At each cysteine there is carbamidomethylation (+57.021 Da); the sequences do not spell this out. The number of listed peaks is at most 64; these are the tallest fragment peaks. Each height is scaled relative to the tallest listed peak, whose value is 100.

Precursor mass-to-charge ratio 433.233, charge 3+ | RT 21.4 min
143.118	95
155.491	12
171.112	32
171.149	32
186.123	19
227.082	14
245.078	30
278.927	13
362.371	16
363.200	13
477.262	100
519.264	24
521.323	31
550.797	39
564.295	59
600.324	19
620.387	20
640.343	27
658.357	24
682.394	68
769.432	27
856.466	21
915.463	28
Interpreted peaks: 682.394 -> y6 | 769.432 -> y7 +S | 856.466 -> y8 +S | 477.262 -> y9(2+) +P | 564.295 -> y11(2+) +SS | 171.112 -> b2 +AV | 143.118 -> a2
Rank 1: AVSSPSSPKNPAR
How sure: highly likely, 90%
Modified residues: none
Calculated monoisotopic mass: 1296.6786 Da
Bonds covered: 5 of 12
Protein match: Fibronectin type III domain-containing protein 1 (Fndc1, A0A6I8MWX0)
Protein positions: 640-652
Neutral mass: 1296.677 Da

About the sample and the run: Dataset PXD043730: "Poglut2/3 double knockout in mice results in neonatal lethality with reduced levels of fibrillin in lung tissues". Origin (species): Mus musculus. The digestion used trypsin. For these measurements the instrument was Q Exactive and fragmentation was done by HCD.